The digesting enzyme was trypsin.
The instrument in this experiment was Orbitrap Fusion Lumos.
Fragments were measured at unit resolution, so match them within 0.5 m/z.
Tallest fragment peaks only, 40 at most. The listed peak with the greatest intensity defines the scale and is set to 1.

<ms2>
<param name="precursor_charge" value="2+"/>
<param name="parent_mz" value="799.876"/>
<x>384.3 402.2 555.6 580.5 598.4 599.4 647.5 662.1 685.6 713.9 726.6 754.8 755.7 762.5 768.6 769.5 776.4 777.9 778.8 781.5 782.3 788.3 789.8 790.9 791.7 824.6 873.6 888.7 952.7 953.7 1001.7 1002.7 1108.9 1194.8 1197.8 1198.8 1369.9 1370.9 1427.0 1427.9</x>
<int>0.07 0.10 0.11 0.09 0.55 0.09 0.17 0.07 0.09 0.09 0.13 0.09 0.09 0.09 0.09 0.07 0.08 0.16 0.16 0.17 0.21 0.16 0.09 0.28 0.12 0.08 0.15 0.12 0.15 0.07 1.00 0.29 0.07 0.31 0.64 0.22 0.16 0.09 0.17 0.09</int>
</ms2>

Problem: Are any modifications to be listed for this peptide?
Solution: No reportable modification.

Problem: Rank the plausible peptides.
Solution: FEVDRPEQPVGDGPG
ID confidence: 99%

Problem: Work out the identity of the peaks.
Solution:
mz,ion
384.3,y5-H2O
402.2,y5
580.5,y7-H2O
598.4,y7
599.4,y7 M+1
647.5,b5
662.1,y13 2+
685.6,b12 2+
726.6,y8 or b6-H2O
790.9,p-H2O 2+
873.6,b7
952.7,y10
953.7,y10 M+1
1001.7,b8
1002.7,b8 M+1
1108.9,y11
1197.8,b10
1198.8,b10 M+1
1369.9,b12
1370.9,b12 M+1
1427.0,b13
1427.9,b13 M+1

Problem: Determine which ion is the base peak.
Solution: The m/z 1001.7 peak is b8, meaning the first 8 residues (FEVDRPEQ), charge 1+.

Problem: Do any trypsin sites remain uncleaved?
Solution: Zero.

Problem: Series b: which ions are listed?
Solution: b5, b7, b8, b10, b12 and b13.